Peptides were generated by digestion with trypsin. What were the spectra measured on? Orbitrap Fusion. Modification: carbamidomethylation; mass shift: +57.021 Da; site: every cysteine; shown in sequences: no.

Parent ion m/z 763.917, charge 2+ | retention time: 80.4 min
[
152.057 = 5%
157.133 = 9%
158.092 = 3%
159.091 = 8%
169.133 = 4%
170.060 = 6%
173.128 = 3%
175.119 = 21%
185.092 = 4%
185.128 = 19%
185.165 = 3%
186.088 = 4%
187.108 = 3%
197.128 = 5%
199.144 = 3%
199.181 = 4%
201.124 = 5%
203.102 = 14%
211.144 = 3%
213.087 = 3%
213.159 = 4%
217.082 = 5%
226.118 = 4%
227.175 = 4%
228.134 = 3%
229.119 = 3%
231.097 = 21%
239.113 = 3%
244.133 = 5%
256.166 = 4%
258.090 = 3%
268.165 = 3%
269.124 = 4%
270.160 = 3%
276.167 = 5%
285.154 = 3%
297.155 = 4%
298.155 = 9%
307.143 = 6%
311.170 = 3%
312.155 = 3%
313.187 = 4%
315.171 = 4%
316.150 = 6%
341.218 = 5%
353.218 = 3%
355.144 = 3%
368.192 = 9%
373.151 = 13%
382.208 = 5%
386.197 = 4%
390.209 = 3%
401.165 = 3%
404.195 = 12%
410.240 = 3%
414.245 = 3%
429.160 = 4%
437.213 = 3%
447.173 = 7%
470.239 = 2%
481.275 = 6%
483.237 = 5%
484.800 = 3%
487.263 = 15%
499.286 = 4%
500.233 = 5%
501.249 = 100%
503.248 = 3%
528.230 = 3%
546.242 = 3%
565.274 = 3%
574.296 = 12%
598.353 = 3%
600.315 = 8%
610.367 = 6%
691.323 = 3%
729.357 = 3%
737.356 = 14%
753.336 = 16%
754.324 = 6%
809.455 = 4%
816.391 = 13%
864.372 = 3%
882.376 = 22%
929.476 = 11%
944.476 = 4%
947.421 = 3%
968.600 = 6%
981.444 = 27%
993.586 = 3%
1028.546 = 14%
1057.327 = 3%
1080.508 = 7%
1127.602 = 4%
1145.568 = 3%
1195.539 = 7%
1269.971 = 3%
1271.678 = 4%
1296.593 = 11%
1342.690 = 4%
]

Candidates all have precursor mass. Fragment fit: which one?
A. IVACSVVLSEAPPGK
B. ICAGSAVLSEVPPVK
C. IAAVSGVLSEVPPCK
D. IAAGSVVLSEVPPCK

D, namely IAAGSVVLSEVPPCK.

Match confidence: high, 99%
Explained peaks:
  307.143 y2
  404.195 y3
  501.249 y4
  600.315 y5
  729.357 y6
  816.391 y7
  929.476 y8
  1028.546 y9
  1127.602 y10
  1271.678 y12
  1342.690 y13
  185.128 b2
  256.166 b3
  313.187 b4
  499.286 b6
  598.353 b7
  483.237 y4-H2O
  382.208 b5-H2O
  481.275 b6-H2O
  157.133 a2
  316.150 internal-SEV
  355.144 internal-PPC